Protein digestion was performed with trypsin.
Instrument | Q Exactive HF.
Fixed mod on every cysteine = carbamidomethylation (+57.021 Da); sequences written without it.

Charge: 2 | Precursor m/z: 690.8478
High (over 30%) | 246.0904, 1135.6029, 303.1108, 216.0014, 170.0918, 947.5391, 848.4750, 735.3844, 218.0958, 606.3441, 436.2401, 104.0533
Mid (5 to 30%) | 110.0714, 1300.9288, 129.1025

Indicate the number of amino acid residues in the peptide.
13 residues.

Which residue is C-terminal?
Lysine, symbol K.

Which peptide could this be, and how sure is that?
- NMGMVIEGISTTK (almost certain)

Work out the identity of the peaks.
| m/z | ion |
|---|---|
| 436.2401 | y4 |
| 606.3441 | y6 |
| 735.3844 | y7 |
| 848.4750 | y8 |
| 947.5391 | y9 |
| 1135.6029 | y11 |
| 246.0904 | b2 |
| 303.1108 | b3 |
| 129.1025 | y1-H2O |
| 218.0958 | a2 |
| 104.0533 | imm(M) |

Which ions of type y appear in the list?
y4, y6, y7, y8, y9 and y11.

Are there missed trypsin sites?
It has none.